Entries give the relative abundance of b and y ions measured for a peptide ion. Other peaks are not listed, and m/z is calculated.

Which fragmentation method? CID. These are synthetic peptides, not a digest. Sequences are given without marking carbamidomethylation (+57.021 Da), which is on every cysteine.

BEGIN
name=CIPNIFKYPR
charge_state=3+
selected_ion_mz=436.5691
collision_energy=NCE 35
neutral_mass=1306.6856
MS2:
1. 175.12/1 = y1
2. 218.12/1 = y3++
3. 272.17/1 = y2
4. 274.12/6 = b2
5. 282.17/1 = y4++
6. 355.70/1 = y5++
7. 371.17/1 = b3
8. 412.24/1 = y6++
9. 435.24/1 = y3
10. 469.27/1 = y7++
11. 485.22/1 = b4
12. 517.79/100 = y8++
13. 563.33/1 = y4
14. 567.29/1 = b9++
15. 574.33/1 = y9++
16. 598.30/1 = b5
17. 710.40/1 = y5
18. 745.37/1 = b6
19. 823.48/1 = y6
20. 873.47/1 = b7
21. 1034.58/1 = y8
END

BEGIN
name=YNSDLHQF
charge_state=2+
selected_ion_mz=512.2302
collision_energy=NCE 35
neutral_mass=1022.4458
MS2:
1. 166.09/4 = y1
2. 278.11/49 = b2
3. 294.14/4 = y2
4. 330.16/1 = y5++
5. 365.15/6 = b3
6. 429.69/18 = b7++
7. 431.20/18 = y3
8. 480.17/17 = b4
9. 544.29/18 = y4
10. 593.26/4 = b5
11. 659.31/12 = y5
12. 730.32/6 = b6
13. 746.35/100 = y6
14. 858.37/5 = b7
15. 860.39/11 = y7
END

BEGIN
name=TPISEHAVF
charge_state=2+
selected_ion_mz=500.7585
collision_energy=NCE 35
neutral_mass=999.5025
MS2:
1. 166.09/15 = y1
2. 199.11/4 = b2
3. 237.13/1 = y4++
4. 265.15/8 = y2
5. 312.19/6 = b3
6. 333.17/7 = b6++
7. 336.19/2 = y3
8. 345.17/1 = y6++
9. 368.68/61 = b7++
10. 399.22/2 = b4
11. 401.71/7 = y7++
12. 418.22/100 = b8++
13. 450.23/24 = y8++
14. 473.25/3 = y4
15. 528.27/1 = b5
16. 602.29/2 = y5
17. 665.33/5 = b6
18. 689.33/14 = y6
19. 736.36/29 = b7
20. 802.41/10 = y7
21. 835.43/34 = b8
22. 899.46/1 = y8
END

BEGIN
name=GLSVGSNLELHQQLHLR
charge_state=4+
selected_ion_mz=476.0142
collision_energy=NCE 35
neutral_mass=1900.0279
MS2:
1. 142.43/1 = y3+++
2. 171.11/3 = b2
3. 175.12/1 = y1
4. 180.12/1 = y4+++
5. 213.13/1 = y3++
6. 258.14/2 = b3
7. 265.49/1 = y6+++
8. 269.68/1 = y4++
9. 288.20/1 = y2
10. 311.18/3 = y7+++
11. 333.71/1 = y5++
12. 348.87/2 = y8+++
13. 357.21/2 = b4
14. 397.74/1 = y6++
15. 414.23/1 = b5
16. 425.26/5 = y3
17. 429.58/44 = y10+++
18. 466.26/1 = y7++
19. 467.60/4 = y11+++
20. 496.61/4 = y12+++
21. 501.27/1 = b6
22. 515.61/63 = y13+++
23. 522.81/2 = y8++
24. 538.35/1 = y4
25. 548.64/15 = y14+++
26. 554.29/1 = b11++
27. 576.31/1 = b16+++
28. 577.65/100 = y15+++
29. 587.33/4 = y9++
30. 615.31/1 = b7
31. 615.34/1 = y16+++
32. 618.32/1 = b12++
33. 643.87/1 = y10++
34. 666.40/1 = y5
35. 682.35/1 = b13++
36. 700.89/1 = y11++
37. 728.39/1 = b8
38. 744.41/1 = y12++
39. 772.92/2 = y13++
40. 794.46/1 = y6
41. 807.42/1 = b15++
42. 822.45/1 = y14++
43. 857.44/1 = b9
44. 970.52/1 = b10
45. 1107.58/1 = b11
END

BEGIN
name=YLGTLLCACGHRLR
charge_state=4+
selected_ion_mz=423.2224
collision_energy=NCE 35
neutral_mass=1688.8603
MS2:
1. 175.12/1 = y1
2. 194.46/1 = y4+++
3. 213.47/1 = y5+++
4. 277.15/11 = b2
5. 288.20/1 = y2
6. 290.49/1 = y7+++
7. 291.19/1 = y4++
8. 319.70/1 = y5++
9. 334.18/1 = b3
10. 343.83/16 = y8+++
11. 381.53/8 = y9+++
12. 399.71/8 = y6++
13. 435.22/23 = b4
14. 435.23/23 = y7++
15. 444.30/1 = y3
16. 452.90/2 = y11+++
17. 468.23/1 = b12+++
18. 471.91/100 = y12+++
19. 509.61/11 = y13+++
20. 515.25/74 = y8++
21. 548.31/15 = b5
22. 571.79/13 = y9++
23. 581.36/1 = y4
24. 628.33/5 = y10++
25. 638.38/1 = y5
26. 661.39/3 = b6
27. 678.85/1 = y11++
28. 707.36/3 = y12++
29. 758.38/1 = b13++
30. 798.42/1 = y6
31. 821.42/1 = b7
32. 869.45/1 = y7
33. 892.46/1 = b8
END

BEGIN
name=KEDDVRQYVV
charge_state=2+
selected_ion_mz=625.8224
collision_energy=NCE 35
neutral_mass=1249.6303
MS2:
1. 217.15/1 = y2
2. 258.14/3 = b2
3. 294.14/1 = b5++
4. 332.69/1 = y5++
5. 372.19/1 = b6++
6. 373.17/7 = b3
7. 380.22/1 = y3
8. 382.23/1 = y6++
9. 436.22/2 = b7++
10. 439.74/1 = y7++
11. 488.20/17 = b4
12. 497.25/1 = y8++
13. 508.28/3 = y4
14. 517.75/25 = b8++
15. 567.28/100 = b9++
16. 587.27/3 = b5
17. 664.38/8 = y5
18. 743.37/4 = b6
19. 763.45/31 = y6
20. 871.43/3 = b7
21. 878.47/11 = y7
22. 993.50/14 = y8
23. 1034.49/5 = b8
24. 1122.54/20 = y9
25. 1133.56/2 = b9
END